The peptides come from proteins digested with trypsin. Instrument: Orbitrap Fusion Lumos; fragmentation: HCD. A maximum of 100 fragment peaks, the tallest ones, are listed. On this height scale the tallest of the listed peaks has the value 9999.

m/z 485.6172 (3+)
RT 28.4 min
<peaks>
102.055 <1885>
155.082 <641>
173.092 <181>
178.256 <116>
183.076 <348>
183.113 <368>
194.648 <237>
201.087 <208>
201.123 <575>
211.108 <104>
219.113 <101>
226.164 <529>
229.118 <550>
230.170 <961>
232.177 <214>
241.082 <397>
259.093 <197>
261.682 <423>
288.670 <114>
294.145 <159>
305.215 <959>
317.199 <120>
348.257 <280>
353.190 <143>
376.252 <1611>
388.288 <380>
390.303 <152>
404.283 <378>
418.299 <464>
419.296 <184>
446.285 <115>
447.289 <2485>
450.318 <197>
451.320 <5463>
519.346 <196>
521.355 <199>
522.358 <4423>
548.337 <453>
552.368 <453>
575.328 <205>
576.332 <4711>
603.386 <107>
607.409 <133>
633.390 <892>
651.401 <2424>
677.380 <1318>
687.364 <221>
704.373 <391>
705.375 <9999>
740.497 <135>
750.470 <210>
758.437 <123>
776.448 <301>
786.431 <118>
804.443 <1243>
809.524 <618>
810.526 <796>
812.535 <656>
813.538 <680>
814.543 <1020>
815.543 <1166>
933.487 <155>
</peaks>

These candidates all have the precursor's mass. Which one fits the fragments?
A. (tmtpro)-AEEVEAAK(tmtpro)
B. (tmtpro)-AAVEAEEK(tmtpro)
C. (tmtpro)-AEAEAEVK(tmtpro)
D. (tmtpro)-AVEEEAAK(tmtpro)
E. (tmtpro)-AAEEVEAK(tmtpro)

E

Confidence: 0.99
Assigned peaks: 102.06 Imm-E, 173.09 internal AE-CO, 183.08 internal AE-H2O, 201.09 internal AE, 201.12 internal EV-CO, 211.11 internal EV-H2O, 226.16 y1^2+, 229.12 internal EV, 241.08 internal EE-H2O, 259.09 internal EE, 261.68 y2^2+, 305.22 cleaved tag, 317.20 y3-H2O^2+, 348.26 a1, 376.25 b1, 419.30 a2, 447.29 b2, 451.32 y1, 522.36 y2, 548.34 a3, 576.33 b3, 633.39 y3-H2O, 651.40 y3, 677.38 a4, 687.36 b4-H2O, 705.38 b4, 750.47 y4, 776.45 a5, 786.43 b5-H2O, 804.44 b5, 933.49 b6